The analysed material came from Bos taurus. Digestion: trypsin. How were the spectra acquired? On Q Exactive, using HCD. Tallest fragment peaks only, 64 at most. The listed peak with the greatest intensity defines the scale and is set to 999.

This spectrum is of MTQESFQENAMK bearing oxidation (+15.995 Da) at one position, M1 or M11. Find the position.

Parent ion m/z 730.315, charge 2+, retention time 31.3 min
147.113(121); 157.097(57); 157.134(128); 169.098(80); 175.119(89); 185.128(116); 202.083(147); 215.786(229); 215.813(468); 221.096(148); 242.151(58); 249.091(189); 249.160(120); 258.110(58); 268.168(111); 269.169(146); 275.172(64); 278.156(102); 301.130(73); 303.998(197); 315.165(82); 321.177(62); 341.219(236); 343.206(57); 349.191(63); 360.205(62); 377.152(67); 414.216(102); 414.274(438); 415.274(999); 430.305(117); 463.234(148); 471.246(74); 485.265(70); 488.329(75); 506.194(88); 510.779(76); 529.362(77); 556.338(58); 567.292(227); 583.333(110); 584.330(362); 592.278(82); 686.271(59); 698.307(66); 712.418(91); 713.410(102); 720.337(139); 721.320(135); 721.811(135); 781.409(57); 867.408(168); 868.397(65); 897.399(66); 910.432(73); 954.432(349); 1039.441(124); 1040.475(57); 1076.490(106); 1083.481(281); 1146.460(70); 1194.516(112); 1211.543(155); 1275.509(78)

Evidence: b2 at 249.091, y8 at 954.432 and y9 at 1083.481. Fits M1. Does not fit M11. Modified at M1: M[Oxidation]TQESFQENAMK.

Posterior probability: 0.99
Fragment ions:
954.432  y8
1083.481  y9
249.091  b2
867.408  y7
1211.543  y10
221.096  a2
463.234  y4
720.337  y6
721.320  precursor-H2O^2
721.811  precursor-NH3^2
147.113  y1
1194.516  y10-NH3
278.156  y2
506.194  b4
592.278  y5
377.152  b3
349.191  y3